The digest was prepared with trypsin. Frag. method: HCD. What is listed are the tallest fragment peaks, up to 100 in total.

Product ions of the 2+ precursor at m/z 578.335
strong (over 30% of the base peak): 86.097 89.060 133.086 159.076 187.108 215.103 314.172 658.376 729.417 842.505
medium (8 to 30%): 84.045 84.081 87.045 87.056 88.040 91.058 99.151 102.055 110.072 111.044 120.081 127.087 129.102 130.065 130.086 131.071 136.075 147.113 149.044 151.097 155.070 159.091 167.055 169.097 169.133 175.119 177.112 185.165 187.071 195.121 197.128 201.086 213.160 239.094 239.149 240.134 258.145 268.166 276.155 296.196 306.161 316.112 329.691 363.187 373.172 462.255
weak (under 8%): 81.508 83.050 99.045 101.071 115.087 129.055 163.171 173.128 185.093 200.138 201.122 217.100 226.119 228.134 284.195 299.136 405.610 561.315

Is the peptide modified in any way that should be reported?
The answer is no.

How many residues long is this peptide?
11 residues long.

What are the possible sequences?
DVVLAPVVSEK (near certain)

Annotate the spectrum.
147.113: y1 | 276.155: y2 | 363.187: y3 | 462.255: y4 | 658.376: y6 | 329.691: y6^2 | 729.417: y7 | 842.505: y8 | 215.103: b2 | 314.172: b3 | 129.102: y1-H2O | 130.086: y1-NH3 | 258.145: y2-H2O | 88.040: a1 | 187.108: a2 | 268.166: internal-APV | 284.195: internal-VLA | 296.196: internal-PVV | 84.045: Imm-E-H2O | 84.081: Imm-K-NH3 | 86.097: Imm-L/I | 102.055: Imm-E

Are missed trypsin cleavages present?
Missed cleavages: none.

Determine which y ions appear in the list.
y1, y2, y3, y4, y6, y7 and y8.

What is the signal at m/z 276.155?
What appears at m/z 276.155 is y2, namely the last 2 residues (EK), charge 1+.

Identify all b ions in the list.
b2 and b3.